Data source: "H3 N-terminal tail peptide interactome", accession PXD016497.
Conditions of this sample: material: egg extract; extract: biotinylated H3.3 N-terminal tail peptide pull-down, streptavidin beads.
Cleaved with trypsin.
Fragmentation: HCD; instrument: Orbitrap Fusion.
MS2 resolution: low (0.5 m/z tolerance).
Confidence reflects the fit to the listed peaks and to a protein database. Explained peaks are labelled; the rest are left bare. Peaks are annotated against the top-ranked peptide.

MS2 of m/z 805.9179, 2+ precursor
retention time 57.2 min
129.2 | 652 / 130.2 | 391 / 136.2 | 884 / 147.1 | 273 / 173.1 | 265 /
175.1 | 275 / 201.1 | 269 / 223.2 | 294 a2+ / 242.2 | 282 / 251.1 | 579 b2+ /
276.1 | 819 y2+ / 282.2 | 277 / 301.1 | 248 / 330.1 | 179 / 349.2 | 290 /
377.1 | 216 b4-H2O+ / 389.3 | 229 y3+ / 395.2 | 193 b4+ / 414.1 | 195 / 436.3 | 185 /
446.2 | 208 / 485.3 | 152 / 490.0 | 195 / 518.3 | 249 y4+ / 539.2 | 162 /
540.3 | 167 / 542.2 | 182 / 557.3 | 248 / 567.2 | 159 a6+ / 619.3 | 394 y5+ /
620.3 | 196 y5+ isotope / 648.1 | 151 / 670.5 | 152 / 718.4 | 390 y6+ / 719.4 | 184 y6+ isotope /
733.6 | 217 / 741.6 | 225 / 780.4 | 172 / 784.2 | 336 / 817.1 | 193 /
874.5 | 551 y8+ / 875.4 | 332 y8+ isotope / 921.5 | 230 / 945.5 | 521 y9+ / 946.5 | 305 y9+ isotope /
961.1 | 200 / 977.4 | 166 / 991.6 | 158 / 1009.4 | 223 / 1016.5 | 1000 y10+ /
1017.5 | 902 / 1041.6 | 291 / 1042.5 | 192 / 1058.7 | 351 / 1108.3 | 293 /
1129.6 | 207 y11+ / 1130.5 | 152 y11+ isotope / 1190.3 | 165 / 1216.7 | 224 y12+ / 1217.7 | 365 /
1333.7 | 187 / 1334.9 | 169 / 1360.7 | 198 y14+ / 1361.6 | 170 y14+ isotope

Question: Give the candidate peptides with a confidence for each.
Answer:
1. YSGSSIAAGVVTEIKE - 99%

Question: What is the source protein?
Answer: HBS1-like protein (hbs1l.L, Q6GNS6), residues 663 to 678.